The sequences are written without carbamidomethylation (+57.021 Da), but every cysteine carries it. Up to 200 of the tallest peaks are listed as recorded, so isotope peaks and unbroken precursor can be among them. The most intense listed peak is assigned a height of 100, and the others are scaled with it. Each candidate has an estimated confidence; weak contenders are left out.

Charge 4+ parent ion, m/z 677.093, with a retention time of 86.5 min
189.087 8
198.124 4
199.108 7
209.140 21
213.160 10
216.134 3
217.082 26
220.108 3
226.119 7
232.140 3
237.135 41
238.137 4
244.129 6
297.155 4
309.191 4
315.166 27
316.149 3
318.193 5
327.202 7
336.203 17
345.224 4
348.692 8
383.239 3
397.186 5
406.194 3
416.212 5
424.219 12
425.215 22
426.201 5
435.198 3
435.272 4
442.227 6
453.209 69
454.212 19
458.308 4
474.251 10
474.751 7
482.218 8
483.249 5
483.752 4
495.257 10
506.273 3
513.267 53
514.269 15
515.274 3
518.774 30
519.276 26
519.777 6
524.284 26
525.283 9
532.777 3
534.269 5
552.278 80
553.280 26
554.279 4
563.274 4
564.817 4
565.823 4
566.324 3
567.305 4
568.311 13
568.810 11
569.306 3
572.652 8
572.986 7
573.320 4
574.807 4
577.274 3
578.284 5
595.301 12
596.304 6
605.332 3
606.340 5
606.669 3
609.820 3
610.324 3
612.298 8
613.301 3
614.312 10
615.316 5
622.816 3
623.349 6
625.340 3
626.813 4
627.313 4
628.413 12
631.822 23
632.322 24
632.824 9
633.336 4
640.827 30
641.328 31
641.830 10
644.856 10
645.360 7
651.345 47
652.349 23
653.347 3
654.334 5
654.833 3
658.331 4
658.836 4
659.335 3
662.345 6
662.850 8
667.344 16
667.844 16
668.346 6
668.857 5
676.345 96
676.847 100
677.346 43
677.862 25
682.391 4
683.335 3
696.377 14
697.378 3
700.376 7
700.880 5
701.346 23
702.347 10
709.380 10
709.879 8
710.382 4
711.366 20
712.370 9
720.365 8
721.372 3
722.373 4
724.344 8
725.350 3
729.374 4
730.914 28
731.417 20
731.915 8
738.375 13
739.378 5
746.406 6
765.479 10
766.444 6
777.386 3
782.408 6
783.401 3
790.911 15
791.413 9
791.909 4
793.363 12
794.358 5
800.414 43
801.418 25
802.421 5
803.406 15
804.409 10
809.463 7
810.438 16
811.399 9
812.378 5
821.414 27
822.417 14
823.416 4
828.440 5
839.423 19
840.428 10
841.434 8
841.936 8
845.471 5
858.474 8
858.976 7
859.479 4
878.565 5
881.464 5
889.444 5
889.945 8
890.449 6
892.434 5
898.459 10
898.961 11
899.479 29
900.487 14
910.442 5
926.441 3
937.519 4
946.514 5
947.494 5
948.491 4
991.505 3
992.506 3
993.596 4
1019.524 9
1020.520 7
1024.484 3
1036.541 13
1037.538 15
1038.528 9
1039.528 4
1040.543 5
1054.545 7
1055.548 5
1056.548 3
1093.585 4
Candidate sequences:
1) HVMNLESVNTYEGTHDIHGLILGR: 99%
Chemical formula: C117H185N35O37S; Calculated monoisotopic mass: 2704.3391 Da; Intensity explained: 15%; Bond coverage: 17 of 23; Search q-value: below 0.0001; Source protein: glutaryl-CoA dehydrogenase (ETF) (NEMVEDRAFT_v1g159736, A7RKC0); Location: 338-361; Organism: Nematostella vectensis; Observed mass: 2704.343 Da; Order not fixed by the main ion series: H1-V2, M3-N4, G13-H15, G19-L20, G23-R24
Peak identities: 237.135: b2+ | 632.322: y17+++ | 209.140: a2+ | 790.911: y14++ | 595.301: b5+ | 628.413: y6+ | 793.363: b7-H2O+ | 898.961: y16++ isotope | 644.856: y12++ | 898.459: y16++ | 709.380: y13++ | 765.479: y7+ | 791.413: y14++ isotope | 889.945: y16-NH3++ | 709.879: y13++ isotope | 724.344: b6+ | 482.218: b4+ | 700.376: y13-H2O++ | 645.360: y12++ isotope | 890.449: y16-NH3++ isotope | 782.408: y14-NH3++ | 596.304: b5+ isotope | 910.442: b8+ | 700.880: y13-H2O++ isotope | 892.434: b8-H2O+ | 397.186: b7-H2O++ | 889.444: y16-H2O++ | 878.565: y8+ | 791.909: y14++ 2nd isotope | 710.382: y13++ 2nd isotope | 993.596: y9+ | 563.274: b10++ | 567.305: a5+ | 345.224: y3+ | 458.308: y4+ | 238.137: b2+ isotope | 232.140: y2+ | 406.194: b7++ | 1024.484: b9+ | 383.239: y7++ | 991.505: y18++ | 725.350: b6+ isotope

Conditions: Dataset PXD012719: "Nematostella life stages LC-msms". The sample analysed here came from Nematostella vectensis. Digestion protease: trypsin. The mass spectrometer used was Q Exactive, with HCD as the fragmentation method.